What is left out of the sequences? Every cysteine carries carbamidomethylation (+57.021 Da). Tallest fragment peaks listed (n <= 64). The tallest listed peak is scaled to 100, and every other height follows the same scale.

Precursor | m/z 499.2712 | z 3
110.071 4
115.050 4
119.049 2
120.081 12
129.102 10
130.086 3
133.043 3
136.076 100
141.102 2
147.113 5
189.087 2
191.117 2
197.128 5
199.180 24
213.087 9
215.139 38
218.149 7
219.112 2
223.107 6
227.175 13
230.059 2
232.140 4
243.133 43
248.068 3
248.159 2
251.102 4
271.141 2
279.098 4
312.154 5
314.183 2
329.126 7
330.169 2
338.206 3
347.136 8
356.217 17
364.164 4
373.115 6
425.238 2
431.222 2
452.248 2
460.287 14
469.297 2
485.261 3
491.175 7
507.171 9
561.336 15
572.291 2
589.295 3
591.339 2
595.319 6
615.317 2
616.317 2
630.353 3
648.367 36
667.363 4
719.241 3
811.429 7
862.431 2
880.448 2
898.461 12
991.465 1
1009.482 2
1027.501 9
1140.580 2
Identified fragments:
147.113 → y1
218.149 → y2
460.287 → y3
561.336 → y4
648.367 → y5
811.429 → y6
898.461 → y7
1027.501 → y8
1140.580 → y9
243.133 → b2
356.217 → b3
469.297 → b4
129.102 → y1-H2O
130.086 → y1-NH3
630.353 → y5-H2O
880.448 → y7-H2O
338.206 → b3-H2O
667.363 → b6-H2O
215.139 → a2
189.087 → internal ST
199.180 → internal IL-CO
223.107 → internal SY-CO
227.175 → internal IL
251.102 → internal SY
314.183 → internal K(+114.04)A
431.222 → internal STK(+114.04)
485.261 → internal EILE
136.076 → immonium Y
Top hit: LEILESYSTK(+114.04)AK 99%
Molecular formula: C66H110N16O23
Calculated monoisotopic mass: 1494.7930 Da
Cleavages seen: 10 of 11
From protein: Sphingosine-1-phosphate lyase 1 (Sgpl1, Q8R0X7)
Protein's organism: Mus musculus
Observed mass: 1494.792 Da
Specificity: one end was not made by the enzyme

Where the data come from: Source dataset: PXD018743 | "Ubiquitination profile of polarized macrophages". Organism(s): Mus musculus. Recorded for this sample: material: macrophages; treatment: vehicle (PBS); extract: K-ε-GG ubiquitin remnant peptide enrichment. Digested with trypsin. Data were collected with HCD fragmentation on Q Exactive.